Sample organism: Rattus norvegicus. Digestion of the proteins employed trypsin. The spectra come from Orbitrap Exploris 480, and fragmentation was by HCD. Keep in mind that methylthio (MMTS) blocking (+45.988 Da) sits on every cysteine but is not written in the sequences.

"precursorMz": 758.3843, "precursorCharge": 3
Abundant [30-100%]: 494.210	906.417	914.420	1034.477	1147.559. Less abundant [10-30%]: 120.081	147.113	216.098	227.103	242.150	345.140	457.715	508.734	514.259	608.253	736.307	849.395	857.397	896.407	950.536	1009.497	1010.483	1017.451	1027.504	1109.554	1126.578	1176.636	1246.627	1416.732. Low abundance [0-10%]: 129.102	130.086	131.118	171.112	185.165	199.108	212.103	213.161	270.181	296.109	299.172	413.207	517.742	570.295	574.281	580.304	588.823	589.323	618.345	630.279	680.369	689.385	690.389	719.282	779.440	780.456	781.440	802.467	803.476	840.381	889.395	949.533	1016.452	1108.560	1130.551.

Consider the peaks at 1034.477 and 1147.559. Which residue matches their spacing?
Subtraction gives 113.082, which matches the residue mass of leucine or isoleucine (L/I) (113.084).

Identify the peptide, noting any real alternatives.
TNELGDAGVGLVLQGLQNPTCK
Conf.: 0.99

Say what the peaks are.
y8: 906.417
y4: 494.210
y10: 1147.559
y9: 1034.477
b10: 914.420
y9-NH3: 1017.451
y5: 608.253
b2: 216.098
b3: 345.140
b11: 1027.504
y6: 736.307
int LQ: 242.150
y7: 849.395
y11: 1246.627
b12: 1126.578
b11-NH3: 1010.483
b9: 857.397
b10-H2O: 896.407
b11-H2O: 1009.497
y9-H2O²⁺: 508.734
y1: 147.113
y13: 1416.732
b12-NH3: 1109.554
y2: 296.109
int NP: 212.103
int LQG: 299.172
y6-NH3: 719.282
int LV-CO: 185.165
y9²⁺: 517.742
int LV: 213.161
int VGL: 270.181
y1-H2O: 129.102
y10²⁺: 574.281
y1-NH3: 130.086
int LG: 171.112
b12-H2O: 1108.560
y8-NH3: 889.395
b6: 630.279
int PT: 199.108

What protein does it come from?
Ribonuclease inhibitor (Rnh1, P29315), residues 60 to 81.